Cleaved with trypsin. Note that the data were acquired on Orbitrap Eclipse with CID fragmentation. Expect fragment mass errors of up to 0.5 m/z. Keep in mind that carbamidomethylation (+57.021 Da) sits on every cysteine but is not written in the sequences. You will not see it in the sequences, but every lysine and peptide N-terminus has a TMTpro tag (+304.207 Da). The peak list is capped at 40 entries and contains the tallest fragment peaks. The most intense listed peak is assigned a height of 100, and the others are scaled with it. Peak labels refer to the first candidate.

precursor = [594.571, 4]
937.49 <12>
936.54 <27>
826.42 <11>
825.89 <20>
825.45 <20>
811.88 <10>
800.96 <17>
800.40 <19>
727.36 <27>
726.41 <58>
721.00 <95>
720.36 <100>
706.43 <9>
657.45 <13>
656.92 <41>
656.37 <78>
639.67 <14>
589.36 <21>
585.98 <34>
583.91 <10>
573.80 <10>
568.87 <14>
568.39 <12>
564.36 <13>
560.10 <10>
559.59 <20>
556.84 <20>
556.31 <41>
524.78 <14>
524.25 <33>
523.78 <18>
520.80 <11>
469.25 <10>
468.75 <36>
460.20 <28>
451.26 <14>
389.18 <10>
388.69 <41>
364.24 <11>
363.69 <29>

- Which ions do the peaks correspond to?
  460.20 (y4); 589.36 (y5); 726.41 (y6); 363.69 (y6++); 936.54 (y8); 468.75 (y8++); 800.40 (y14++); 388.69 (b4++); 520.80 (b6++); 556.31 (b7++); 656.37 (b9++); 720.36 (b10++); 825.89 (b12++); 727.36 (y6 M+1); 937.49 (y8 M+1)

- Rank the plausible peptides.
  RVTDTYAAEQPIHELTAR
Certainty: confident, 99%

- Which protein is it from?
  OpcA, an allosteric effector of glucose-6-phosphate dehydrogenase, actinobacterial (KY5_1862, A0A291Q515), residues 147 to 164.

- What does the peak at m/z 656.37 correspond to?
  At m/z 656.37 the ion is b9++, which denotes the first 9 residues (RVTDTYAAE), charge 2+.

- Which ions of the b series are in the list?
  b4, b6, b7, b9, b10 and b12.